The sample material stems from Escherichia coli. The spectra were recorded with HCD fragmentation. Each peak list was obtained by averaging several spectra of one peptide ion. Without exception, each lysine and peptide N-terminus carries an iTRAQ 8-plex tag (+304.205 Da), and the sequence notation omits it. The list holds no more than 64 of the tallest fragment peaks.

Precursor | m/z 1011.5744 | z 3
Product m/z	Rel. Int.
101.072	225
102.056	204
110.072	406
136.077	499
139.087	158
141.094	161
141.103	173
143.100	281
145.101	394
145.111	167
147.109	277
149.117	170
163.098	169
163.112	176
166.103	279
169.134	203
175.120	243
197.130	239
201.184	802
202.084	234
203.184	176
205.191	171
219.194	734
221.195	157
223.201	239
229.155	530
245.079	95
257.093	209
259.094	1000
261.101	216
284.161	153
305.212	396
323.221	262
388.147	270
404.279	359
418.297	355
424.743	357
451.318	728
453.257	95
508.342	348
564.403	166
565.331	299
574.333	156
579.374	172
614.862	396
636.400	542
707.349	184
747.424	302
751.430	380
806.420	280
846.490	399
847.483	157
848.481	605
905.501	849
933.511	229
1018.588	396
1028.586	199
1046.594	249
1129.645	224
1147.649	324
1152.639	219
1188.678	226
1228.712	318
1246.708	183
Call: VVEDVSLTVNSGEIVGLLGPNGAGK
Est. probability: 99%
Monoisotopic mass: 3031.7015 Da
Explained intensity: 28%
Protein match: Lipopolysaccharide export system ATP-binding protein LptB (lptB, P0A9V1)
Residues: 18-42
Organism: Escherichia coli
Residues whose order the peaks leave open: V2-D4, N10-G19, P20-N21
Interpreted peaks: 451.32 y1, 636.40 y4, 846.49 b5, 305.21 whole tag, 404.28 b1, 508.34 y2, 1147.65 b8, 1228.71 b9-H2O, 747.42 b4, 388.15 NSGE internal, 1046.59 b7, 933.51 b6, 1129.65 b8-H2O, 102.06 imm. E, 1028.59 b7-H2O, 1246.71 b9, 579.37 y3, 847.48 y6